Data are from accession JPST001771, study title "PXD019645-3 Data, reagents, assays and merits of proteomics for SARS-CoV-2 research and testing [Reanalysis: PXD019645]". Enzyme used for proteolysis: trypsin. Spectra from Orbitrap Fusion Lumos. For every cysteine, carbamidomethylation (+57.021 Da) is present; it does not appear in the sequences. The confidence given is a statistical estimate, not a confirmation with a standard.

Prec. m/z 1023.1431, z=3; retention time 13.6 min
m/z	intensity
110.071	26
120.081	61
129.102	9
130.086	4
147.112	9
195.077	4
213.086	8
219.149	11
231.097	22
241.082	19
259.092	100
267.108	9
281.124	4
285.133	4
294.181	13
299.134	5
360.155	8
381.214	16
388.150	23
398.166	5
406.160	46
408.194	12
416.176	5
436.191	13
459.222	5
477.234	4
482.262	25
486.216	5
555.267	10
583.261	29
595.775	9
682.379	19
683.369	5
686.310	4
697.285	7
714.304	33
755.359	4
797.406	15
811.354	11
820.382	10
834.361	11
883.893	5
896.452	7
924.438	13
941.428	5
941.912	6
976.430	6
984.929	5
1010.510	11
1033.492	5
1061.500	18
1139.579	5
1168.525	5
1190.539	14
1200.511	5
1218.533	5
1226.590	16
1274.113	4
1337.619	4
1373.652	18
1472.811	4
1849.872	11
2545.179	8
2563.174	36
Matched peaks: 259.092 (b2), 120.081 (Imm-F), 406.160 (b3), 2563.174 (y22), 714.304 (int PSNHFM), 583.261 (int PSNHF), 110.071 (Imm-H), 482.262 (y4), 388.150 (b3-H2O), 231.097 (a2), 241.082 (b2-H2O), 682.379 (y6), 1373.652 (y12), 381.214 (y3), 1226.590 (y11), 797.406 (y7), 436.191 (int PSNH), 294.181 (y2), 1010.510 (y9), 1849.872 (y16), 820.382 (y14++), 129.102 (y1-H2O), 267.108 (int HE), 147.112 (y1), 2545.179 (y22-H2O), 299.134 (int PSN), 1200.511 (b10-H2O), 1139.579 (y10), 1218.533 (b10), 416.176 (int HFM), 281.124 (int PSN-H2O), 130.086 (y1-NH3), 285.133 (int HF)
Peptide: EEFVPSNHFMPIHEFSENVDSLTSFK
Certainty: high
Mods: none
Elemental formula: C139H199N33O44S
Precursor mass error: +0.2 ppm
Matched intensity: 74%
Bonds covered: 15 of 25
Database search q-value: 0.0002
Precursor neutral mass: 3066.407 Da
Order taken from the database: P5-M10, P11-I12, H13-E14, N18-V19, S21-L22